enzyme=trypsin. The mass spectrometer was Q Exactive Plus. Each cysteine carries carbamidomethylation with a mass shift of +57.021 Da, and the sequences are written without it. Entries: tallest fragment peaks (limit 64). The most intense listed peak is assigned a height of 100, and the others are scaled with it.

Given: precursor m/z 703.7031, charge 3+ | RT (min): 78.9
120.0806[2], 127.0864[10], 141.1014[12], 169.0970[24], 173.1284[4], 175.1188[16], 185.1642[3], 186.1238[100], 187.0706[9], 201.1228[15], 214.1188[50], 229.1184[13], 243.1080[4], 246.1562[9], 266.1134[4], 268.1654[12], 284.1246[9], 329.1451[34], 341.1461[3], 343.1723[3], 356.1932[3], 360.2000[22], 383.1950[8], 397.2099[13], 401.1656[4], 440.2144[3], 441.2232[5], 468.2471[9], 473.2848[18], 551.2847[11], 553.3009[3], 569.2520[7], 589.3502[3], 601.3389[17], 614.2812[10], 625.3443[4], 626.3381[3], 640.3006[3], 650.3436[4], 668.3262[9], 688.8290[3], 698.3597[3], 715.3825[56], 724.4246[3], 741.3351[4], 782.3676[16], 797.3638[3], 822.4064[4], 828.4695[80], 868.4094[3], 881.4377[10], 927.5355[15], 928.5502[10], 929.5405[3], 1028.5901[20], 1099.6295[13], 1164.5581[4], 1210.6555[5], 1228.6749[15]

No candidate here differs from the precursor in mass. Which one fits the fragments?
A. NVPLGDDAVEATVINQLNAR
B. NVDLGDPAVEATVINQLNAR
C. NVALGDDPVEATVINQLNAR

Result: B, NVDLGDPAVEATVINQLNAR.

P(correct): 99%
Annotated peaks: y1 = 175.1188; y2 = 246.1562; y3 = 360.2000; y4 = 473.2848; y5 = 601.3389; y6 = 715.3825; y7 = 828.4695; y8 = 927.5355; y9 = 1028.5901; y10 = 1099.6295; y11 = 1228.6749; b2 = 214.1188; b3 = 329.1451; b6 = 614.2812; b8 = 782.3676; b9 = 881.4377; y3-NH3 = 343.1723; y6-NH3 = 698.3597; y11-H2O = 1210.6555; b12-H2O = 1164.5581; a2 = 186.1238; internal PA-CO = 141.1014; internal PA = 169.0970; internal TV-CO = 173.1284; internal TV = 201.1228; internal DL = 229.1184; internal NQ = 243.1080; internal PAV = 268.1654; internal DPA = 284.1246; internal GDPA = 341.1461; internal INQ = 356.1932; internal LGDP = 383.1950; internal PAVE = 397.2099; internal DLGD = 401.1656; internal PAVEA = 468.2471